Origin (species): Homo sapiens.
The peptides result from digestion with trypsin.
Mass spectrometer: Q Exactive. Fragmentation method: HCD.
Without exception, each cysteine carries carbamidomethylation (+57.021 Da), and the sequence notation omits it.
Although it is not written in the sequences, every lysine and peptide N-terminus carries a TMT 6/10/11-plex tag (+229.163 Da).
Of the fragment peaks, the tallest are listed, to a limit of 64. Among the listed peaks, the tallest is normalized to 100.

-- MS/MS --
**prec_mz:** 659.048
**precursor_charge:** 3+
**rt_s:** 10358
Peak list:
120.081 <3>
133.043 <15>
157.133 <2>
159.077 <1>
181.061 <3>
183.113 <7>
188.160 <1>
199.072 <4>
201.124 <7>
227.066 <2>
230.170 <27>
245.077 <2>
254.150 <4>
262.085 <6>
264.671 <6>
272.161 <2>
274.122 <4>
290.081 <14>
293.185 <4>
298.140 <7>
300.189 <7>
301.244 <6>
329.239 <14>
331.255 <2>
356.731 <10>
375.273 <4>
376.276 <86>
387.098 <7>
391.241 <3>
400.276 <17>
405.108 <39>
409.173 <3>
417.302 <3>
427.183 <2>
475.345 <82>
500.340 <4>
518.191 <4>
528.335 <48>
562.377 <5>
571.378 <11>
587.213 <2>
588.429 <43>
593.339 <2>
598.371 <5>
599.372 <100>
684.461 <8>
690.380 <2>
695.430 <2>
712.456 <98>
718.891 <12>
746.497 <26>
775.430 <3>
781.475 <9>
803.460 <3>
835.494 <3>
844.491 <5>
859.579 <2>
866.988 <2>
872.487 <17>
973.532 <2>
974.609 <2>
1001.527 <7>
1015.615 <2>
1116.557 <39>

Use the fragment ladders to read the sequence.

Converting the precursor at m/z 659.048 (3+) to neutral mass gives 1974.122 Da.

y series, C-terminal residue first, counted from water plus a proton (19.018):
y1 376.276: +357.258 = K(+229.16)
y2 475.345: +99.069 = V
y3 588.429: +113.084 = L/I
y5 746.497: +158.068 = a gap consistent with A + S, or G + T
y6 859.579: +113.082 = L/I
y7 974.609: +115.030 = D
The gap from the last y ion to the whole peptide (MH+) is 1000.52, which corresponds to a gap (residues unknown)

With a proton (1.007) as the starting point, the b ladder from the N-terminus reads:
b1 329.239: +328.232 = V with the terminal +229.16
b2 400.276: +71.037 = A
b3 528.335: +128.059 = Q
b4 599.372: +71.037 = A
b5 712.456: +113.084 = L/I
b6 872.487: +160.031 = C(+57.02)
b7 1001.527: +129.040 = E
b8 1116.557: +115.030 = D

That gives VAQALCEDL[158.068]LVK; these steps do not settle the rest. I and L are not distinguished.

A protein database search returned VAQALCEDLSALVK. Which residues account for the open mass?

The gap of 158.068 is SA, calculated 158.069.
The whole peptide comes to 1974.123 Da, against 1974.122 measured.

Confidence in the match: secure, 99%
What each peak is: 376.276 [y1 +K], 475.345 [y2 +V], 588.429 [y3 +L], 746.497 [y5 +SA], 859.579 [y6 +L], 974.609 [y7 +D], 329.239 [b1 +V], 400.276 [b2 +A], 528.335 [b3 +Q], 599.372 [b4 +A], 712.456 [b5 +L], 872.487 [b6 +C], 1001.527 [b7 +E], 1116.557 [b8 +D], 695.430 [b5-NH3], 301.244 [a1], 500.340 [a3], 571.378 [a4], 684.461 [a5], 844.491 [a6], 973.532 [a7], 159.077 [SA internal], 183.113 [LS-H2O internal], 201.124 [LS internal], 227.066 [ED-H2O internal], 245.077 [ED internal], 254.150 [LSA-H2O internal], 262.085 [CE-CO internal], 272.161 [LSA internal], 274.122 [LC internal], 290.081 [CE internal], 387.098 [CED-H2O internal], 405.108 [CED internal], 518.191 [LCED internal], 133.043 [immonium C(cam)], 230.170 [tag ion]